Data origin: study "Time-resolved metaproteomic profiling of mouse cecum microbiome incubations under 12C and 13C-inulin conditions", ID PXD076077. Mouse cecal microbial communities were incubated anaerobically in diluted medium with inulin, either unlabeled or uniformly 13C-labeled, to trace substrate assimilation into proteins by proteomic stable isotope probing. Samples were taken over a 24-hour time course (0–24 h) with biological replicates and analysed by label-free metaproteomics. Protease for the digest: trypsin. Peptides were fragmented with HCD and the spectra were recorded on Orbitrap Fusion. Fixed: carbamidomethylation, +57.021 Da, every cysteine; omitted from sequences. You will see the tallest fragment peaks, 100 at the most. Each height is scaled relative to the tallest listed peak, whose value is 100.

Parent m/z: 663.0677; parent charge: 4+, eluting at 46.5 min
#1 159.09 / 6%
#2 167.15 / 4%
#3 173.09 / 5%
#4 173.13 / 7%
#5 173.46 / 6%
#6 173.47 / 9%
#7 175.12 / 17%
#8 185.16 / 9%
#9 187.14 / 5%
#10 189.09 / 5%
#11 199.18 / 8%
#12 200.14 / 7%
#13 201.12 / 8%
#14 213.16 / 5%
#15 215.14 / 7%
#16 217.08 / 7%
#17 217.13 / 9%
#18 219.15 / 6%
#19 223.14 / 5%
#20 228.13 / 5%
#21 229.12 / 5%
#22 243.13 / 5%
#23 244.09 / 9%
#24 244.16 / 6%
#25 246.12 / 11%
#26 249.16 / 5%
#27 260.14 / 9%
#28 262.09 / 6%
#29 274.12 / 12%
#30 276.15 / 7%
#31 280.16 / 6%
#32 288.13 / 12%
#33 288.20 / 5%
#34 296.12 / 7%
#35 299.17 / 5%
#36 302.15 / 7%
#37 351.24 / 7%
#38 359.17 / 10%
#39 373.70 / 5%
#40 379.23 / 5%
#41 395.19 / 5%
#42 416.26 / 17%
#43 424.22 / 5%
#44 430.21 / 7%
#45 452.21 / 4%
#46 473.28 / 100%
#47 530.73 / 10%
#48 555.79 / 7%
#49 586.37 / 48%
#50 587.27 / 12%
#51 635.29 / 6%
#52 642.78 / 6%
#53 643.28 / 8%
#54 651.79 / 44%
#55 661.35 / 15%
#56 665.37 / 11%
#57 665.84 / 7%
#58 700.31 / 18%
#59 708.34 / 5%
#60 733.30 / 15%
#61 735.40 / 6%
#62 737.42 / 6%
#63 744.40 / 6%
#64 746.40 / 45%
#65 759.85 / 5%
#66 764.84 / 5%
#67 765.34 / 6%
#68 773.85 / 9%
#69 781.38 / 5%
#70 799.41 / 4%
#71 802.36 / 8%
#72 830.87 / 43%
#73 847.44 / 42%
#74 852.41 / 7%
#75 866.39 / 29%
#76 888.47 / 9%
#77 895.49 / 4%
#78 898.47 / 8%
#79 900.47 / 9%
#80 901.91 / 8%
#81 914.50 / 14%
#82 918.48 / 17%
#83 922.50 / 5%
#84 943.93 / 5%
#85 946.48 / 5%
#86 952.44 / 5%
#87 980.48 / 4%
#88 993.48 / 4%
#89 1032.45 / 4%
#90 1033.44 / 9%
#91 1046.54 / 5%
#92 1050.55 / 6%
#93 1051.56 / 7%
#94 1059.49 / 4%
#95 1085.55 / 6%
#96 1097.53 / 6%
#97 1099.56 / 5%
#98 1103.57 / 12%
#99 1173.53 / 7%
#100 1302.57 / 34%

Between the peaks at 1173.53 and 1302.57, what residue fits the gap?
Between the peaks lies a gap of 129.04, matching glutamate (E), for which the residue mass is 129.04.

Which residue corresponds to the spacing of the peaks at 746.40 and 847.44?
Here the gap is 101.04, a match for threonine (T) with its residue mass of 101.05.

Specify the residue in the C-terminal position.
It is arginine (R).

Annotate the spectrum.
175.12 y1 +R, 288.20 y2 +I, 416.26 y4 +GA, 473.28 y5 +G, 586.37 y6 +L, 746.40 y7 +C, 373.70 y7++, 847.44 y8 +T, 424.22 y8++, 918.48 y9 +A, 1046.54 y11 +GA, 1103.57 y12 +G, 244.09 b2 +NE, 733.30 b6, 530.73 b9++ +PTE, 1173.53 b10 +I, 587.27 b10++, 1302.57 b11 +E, 651.79 b11++, 700.31 b12++ +P, 773.85 b13++ +F, 802.36 b14++ +G, 830.87 b15++ +G, 866.39 b16++ +A, 901.91 b17++ +A, 952.44 b18++ +T, 635.29 b18+++, 1032.45 b19++ +C, 900.47 y9-H2O, 1085.55 y12-H2O, 642.78 b11-H2O++, 764.84 b13-H2O++, 173.09 int(AT), 215.14 int(EI-CO), 228.13 int(LGG), 243.13 int(EI), 262.09 int(TC), 299.17 int(LGGA), 302.15 int(PFG), 359.17 int(PFGG), 430.21 int(PFGGA), 643.28 b11-H2O++ M+1, 765.34 b13-H2O++ M+1

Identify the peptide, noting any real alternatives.
NETHNHPTEIEPFGGAATCLGGAIR (near certain, 98%)

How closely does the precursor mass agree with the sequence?
Compared with the calculated m/z (663.0673), the error amounts to +0.6 ppm.